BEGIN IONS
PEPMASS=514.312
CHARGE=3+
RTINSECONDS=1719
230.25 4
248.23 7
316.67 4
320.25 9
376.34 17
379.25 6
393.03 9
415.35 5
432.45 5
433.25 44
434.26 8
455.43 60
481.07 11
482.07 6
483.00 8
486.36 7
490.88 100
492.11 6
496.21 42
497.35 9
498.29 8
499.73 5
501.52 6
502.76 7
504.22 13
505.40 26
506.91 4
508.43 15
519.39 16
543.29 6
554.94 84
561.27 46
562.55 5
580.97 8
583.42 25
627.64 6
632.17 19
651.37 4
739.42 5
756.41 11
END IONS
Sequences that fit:
#1 [+229.1629]-APAAAGAK[+42.0106]AGAGK[+229.1629] - firm
Formula: C62[13C]8H119N17[15N]2O19
Cleavages seen: 6 of 12
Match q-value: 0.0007
Species: Homo sapiens
Neutral mass: 1539.914 Da
Order taken from the database: A1-A7
Explained peaks: {"y1": 376.34, "y2": 433.25, "y3": 504.22, "y4": 561.27, "y5": 632.17, "y5 2+": 316.67, "b7": 739.42, "b8 2+": 455.43, "b9 2+": 490.88, "b10 2+": 519.39, "b11 2+": 554.94, "b12 2+": 583.42, "y4-H2O": 543.29, "p-H2O 3+": 508.43, "y2 M+1": 434.26}

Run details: The origin of the sample is Homo sapiens. Recorded for this sample: material: cells; health: high grade serous ovarian cancer; extract: acetyl-lysine peptide enrichment (acetylome); multiplexed conditions: cell line pairs (platinum-sensitive and resistant), carboplatin 8 h, 24 h or vehicle, plus bridge channel. Proteolysis was carried out with trypsin. Tandem mass spectra were obtained on Orbitrap Fusion by means of CID fragmentation. Fragments were measured at unit resolution, so match them within 0.5 m/z.